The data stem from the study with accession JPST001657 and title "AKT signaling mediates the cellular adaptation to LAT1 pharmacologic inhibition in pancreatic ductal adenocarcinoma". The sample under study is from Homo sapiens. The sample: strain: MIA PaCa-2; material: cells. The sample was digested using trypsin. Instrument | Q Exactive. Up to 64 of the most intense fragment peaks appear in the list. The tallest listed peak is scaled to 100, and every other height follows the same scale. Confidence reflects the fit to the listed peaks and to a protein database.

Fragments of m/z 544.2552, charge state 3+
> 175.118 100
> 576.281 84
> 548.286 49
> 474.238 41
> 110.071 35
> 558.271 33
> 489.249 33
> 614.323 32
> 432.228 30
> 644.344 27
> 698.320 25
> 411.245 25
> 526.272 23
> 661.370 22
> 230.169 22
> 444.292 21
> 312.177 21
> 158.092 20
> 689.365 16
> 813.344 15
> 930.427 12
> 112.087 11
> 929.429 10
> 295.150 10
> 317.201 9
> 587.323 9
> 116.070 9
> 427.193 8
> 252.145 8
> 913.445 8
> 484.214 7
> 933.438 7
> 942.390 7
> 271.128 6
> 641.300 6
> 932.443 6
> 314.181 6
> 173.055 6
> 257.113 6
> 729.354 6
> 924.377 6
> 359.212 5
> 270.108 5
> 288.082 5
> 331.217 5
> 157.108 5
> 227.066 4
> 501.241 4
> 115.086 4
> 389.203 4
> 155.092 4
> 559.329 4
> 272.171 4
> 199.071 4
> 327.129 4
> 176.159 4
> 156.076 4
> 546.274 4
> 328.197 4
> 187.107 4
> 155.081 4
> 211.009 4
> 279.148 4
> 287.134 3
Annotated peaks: 175.118 is y1 +R, 312.177 is y2 +H, 411.245 is y3 +V, 526.272 is y4 +D, 641.300 is y5 +D, 698.320 is y6 +G, 813.344 is y7 +D, 942.390 is y8 +E, 317.201 is b1 +[TMT6plex]-S, 432.228 is b2 +D, 489.249 is b3 +G, 576.281 is b4 +S, 689.365 is b5 +L, 933.438 is b7 +ED, 157.108 is y1-H2O, 158.092 is y1-NH3, 295.150 is y2-NH3, 924.377 is y8-H2O, 558.271 is b4-H2O, 548.286 is a4, 661.370 is a5, 173.055 is int DG, 288.082 is int DGD, 110.071 is Imm-H, 112.087 is Imm-R-NH3, 230.169 is intact tag
Possible identities:
#1 [TMT6plex]-SDGSLEDGDDVHR (confidence 99%)
Theoretical neutral mass: 1629.7433 Da
Mass error: +0.3 ppm
Bond coverage: 12 of 12
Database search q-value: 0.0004
Order not fixed by the main ion series: none